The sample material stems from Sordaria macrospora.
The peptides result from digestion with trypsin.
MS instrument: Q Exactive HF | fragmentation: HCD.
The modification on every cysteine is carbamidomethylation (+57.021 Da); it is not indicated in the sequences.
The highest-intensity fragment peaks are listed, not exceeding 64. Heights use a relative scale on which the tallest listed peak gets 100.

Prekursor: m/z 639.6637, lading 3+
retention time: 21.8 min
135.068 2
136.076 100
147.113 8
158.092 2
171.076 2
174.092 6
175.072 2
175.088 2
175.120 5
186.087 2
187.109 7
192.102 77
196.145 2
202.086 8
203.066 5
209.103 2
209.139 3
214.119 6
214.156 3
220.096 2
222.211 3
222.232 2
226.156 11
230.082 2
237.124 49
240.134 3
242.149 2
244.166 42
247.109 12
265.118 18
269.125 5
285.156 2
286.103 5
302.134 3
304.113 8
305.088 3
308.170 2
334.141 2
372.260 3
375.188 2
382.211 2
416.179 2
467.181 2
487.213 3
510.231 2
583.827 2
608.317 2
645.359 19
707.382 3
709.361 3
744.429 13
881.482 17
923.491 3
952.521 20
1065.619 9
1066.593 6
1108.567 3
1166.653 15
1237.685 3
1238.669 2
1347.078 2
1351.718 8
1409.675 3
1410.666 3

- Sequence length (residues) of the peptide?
  Length: 18 residues.

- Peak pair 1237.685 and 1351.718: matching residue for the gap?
  Difference 114.033, in line with asparagine (N) (residue mass 114.043).

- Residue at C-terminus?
  Lysine, symbol K.

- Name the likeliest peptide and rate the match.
  YTSDVNATLAHVGSEKPK
Confidence: very high, 99%

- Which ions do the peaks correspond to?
  y1 = 147.113, y2 = 244.166, y3 = 372.260, y6 = 645.359, y7 = 744.429, y8 = 881.482, y9 = 952.521, y10 = 1065.619, y11 = 1166.653, y11++ = 583.827, y12 = 1237.685, y13 = 1351.718, b2 = 265.118, b4 = 467.181, y2-H2O = 226.156, y4-H2O++ = 242.149, b2-H2O = 247.109, b3-H2O = 334.141, a2 = 237.124, internal NA-CO = 158.092, internal SD-CO = 175.072, internal NA = 186.087, internal SD = 203.066, internal AH = 209.103, internal VN = 214.119, internal VNA = 285.156, internal TSD-H2O = 286.103, internal SDV = 302.134, internal TSD = 304.113, internal AHV = 308.170, internal SDVN = 416.179, immonium Y = 136.076

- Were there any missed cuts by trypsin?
  No missed cleavages.

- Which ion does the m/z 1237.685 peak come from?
  m/z 1237.685 is labelled y12, which refers to the last 12 residues (ATLAHVGSEKPK), charge 1+.

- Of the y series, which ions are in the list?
  y1, y2, y3, y6, y7, y8, y9, y10, y11, y12 and y13.

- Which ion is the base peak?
  mz=136.076; ion=immonium Y; description=the immonium ion of tyrosine